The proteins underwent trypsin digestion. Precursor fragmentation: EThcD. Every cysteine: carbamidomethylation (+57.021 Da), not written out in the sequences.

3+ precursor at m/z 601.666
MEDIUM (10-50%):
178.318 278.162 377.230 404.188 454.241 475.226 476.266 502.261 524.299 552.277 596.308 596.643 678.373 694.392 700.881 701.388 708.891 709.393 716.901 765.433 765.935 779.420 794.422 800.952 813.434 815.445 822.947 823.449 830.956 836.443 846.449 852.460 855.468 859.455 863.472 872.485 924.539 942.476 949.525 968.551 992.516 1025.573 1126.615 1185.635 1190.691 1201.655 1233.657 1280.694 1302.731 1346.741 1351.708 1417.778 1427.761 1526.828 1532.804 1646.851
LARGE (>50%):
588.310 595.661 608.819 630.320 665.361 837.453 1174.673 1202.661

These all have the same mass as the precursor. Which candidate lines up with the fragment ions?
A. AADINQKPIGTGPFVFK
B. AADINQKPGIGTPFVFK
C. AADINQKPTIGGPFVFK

Answer A: AADINQKPIGTGPFVFK.

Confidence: highly likely, 90%
Lower-ranked matches: AADLNQKPIGTGPFVFK (less likely, 10%)
Peak labels (top candidate):
  278.162 z2+
  377.230 z3+
  476.266 b9++
  502.261 c5+
  524.299 z4+
  595.661 parent-H2O+++
  630.320 c6+
  678.373 z6+
  694.392 y6+
  708.891 z13++
  709.393 z13++ iso1
  716.901 y13++
  765.433 z14++
  765.935 z14++ iso1
  779.420 z7+
  822.947 z15++
  823.449 z15++ iso1
  830.956 y15++
  836.443 z8+
  837.453 c16++
  852.460 y8+
  855.468 c8+
  949.525 z9+
  968.551 c9+
  1025.573 c10+
  1126.615 c11+
  1174.673 z11+
  1190.691 y11+
  1280.694 c13+
  1302.731 z12+
  1417.778 z13+H+
  1427.761 c14+
  1526.828 c15+
Likely co-fragmented peptide: AEHVQPAIEQILADNR/3 at m/z 601.98, with y3+ 404.188, y4+ 475.226, y5+ 588.310, b8+ 846.449